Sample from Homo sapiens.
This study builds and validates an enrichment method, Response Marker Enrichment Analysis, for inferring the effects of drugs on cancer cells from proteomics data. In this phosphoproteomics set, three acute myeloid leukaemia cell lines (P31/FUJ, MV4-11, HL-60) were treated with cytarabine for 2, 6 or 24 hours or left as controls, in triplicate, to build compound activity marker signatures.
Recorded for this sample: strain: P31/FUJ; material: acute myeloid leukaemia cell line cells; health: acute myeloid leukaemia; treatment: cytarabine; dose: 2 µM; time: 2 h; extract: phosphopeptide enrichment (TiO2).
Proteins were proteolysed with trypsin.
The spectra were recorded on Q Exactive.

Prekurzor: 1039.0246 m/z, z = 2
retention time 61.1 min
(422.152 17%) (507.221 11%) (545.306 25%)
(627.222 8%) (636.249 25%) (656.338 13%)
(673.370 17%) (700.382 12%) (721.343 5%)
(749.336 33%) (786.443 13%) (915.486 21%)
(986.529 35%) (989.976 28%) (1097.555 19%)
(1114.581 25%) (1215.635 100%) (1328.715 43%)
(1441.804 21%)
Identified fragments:
- y11, 1215.635
- y12, 1328.715
- y9, 986.529
- b6, 749.336
- b5, 636.249
- y10, 1114.581
- y5, 545.306
- y13, 1441.804
- y8, 915.486
- y10-NH3, 1097.555
- y6, 673.370
- y6-NH3, 656.338
- y7, 786.443
- a6, 721.343
Putative IDs:
  DVYEELLTQAEIQGNINK: 99%
Elemental formula: C90H145N23O33
Theoretical neutral mass: 2076.0375 Da
Matched intensity: 84%
Organism: Homo sapiens